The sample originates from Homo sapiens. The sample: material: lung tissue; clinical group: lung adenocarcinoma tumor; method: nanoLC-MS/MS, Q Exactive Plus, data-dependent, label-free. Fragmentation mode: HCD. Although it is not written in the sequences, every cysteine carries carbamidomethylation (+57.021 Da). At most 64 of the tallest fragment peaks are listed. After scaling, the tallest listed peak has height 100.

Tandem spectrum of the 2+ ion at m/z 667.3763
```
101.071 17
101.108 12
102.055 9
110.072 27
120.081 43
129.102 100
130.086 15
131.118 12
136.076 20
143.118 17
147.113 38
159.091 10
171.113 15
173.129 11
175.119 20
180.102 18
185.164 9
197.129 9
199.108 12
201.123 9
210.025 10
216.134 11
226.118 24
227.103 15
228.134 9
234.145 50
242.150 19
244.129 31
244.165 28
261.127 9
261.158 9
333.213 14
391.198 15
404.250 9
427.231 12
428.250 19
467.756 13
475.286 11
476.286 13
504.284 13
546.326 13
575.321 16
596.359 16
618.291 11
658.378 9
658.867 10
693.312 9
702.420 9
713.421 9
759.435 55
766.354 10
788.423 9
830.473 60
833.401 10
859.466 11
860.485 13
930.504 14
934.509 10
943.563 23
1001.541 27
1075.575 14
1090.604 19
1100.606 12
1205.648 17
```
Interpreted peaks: y1 (147.113) | y2 (234.145) | y3 (333.213) | y4 (404.250) | y5 (475.286) | y6 (546.326) | y8 (702.420) | y9 (759.435) | y10 (830.473) | y11 (943.563) | y13 (1205.648) | b2 (244.129) | b3 (391.198) | b4 (504.284) | b5 (575.321) | b8 (788.423) | b9 (859.466) | b10 (930.504) | b11 (1001.541) | b12 (1100.606) | y1-H2O (129.102) | y1-NH3 (130.086) | b2-H2O (226.118) | b2-NH3 (227.103) | a1 (101.108) | a2 (216.134) | a4 (476.286) | p-H2O 2+ (658.378) | p-NH3 2+ (658.867) | int. VA-CO (143.118) | int. VA (171.113) | int. GVA (228.134) | int. LAG (242.150) | int. FL (261.158) | imm F (120.081)
Call: KDFLAGGVAAAVSK
Confidence: very high, 99%
Modifications: none
Elemental formula: C60H100N16O18
Monoisotopic mass: 1332.7402 Da
Error: -1.6 ppm
Observed mass: 1332.738 Da
Residues whose order the peaks leave open: G7-V8